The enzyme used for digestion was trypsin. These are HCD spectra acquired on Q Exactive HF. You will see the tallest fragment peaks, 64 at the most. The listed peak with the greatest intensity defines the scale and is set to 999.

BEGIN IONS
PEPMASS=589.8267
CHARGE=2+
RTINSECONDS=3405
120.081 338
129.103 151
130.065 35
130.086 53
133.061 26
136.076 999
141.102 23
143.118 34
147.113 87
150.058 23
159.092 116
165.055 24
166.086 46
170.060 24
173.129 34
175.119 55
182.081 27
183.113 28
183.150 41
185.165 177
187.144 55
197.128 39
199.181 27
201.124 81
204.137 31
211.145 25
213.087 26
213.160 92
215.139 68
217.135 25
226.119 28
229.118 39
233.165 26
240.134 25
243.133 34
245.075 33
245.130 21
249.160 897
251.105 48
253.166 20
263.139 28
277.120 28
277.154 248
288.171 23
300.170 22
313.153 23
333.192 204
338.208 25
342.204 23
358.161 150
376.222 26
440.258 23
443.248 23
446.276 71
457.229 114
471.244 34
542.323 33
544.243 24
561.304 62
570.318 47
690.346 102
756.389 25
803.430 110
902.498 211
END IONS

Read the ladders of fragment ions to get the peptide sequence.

Converting the precursor at m/z 589.8267 (2+) to neutral mass gives 1177.639 Da.

y ions, from the C-terminus, starting at water plus a proton (19.018):
y1 147.113: +128.095 = K
y2 333.192: +186.079 = W
y3 446.276: +113.084 = L/I
y4 561.304: +115.028 = D
y5 690.346: +129.042 = E
y6 803.430: +113.084 = L/I
y7 902.498: +99.068 = V
Remaining mass between the last y ion and MH+: 276.15 = possibly L/I + Y (order not shown)

b ions, from the N-terminus, starting at a proton (1.007):
b2 277.154: +276.147 = possibly L/I + Y (order not shown)
b3 376.222: +99.068 = V

So far the sequence reads {276.147}VLEDLWK, with masses in place of the unread parts. L stands for leucine or isoleucine, which have the same mass.

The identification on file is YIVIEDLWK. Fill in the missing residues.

Gap 276.147 -> YI (276.147)
Whole peptide: calculated 1177.638 Da, measured 1177.639.

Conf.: firm
Identified fragments: {"129.103": "y1-18", "130.086": "y1-17", "136.076": "imm. Y", "147.113": "y1", "159.092": "imm. W", "185.165": "internal IV-28", "201.124": "internal DL-28", "213.160": "internal IV", "215.139": "internal IE-28", "229.118": "internal DL", "243.133": "internal IE", "245.075": "internal ED", "249.160": "a2", "277.154": "b2", "300.170": "internal LW", "333.192": "y2", "342.204": "internal VIE", "358.161": "internal IED", "376.222": "b3", "446.276": "y3", "457.229": "internal VIED", "471.244": "internal IEDL", "544.243": "internal EDLW", "561.304": "y4", "690.346": "y5", "803.430": "y6", "902.498": "y7"}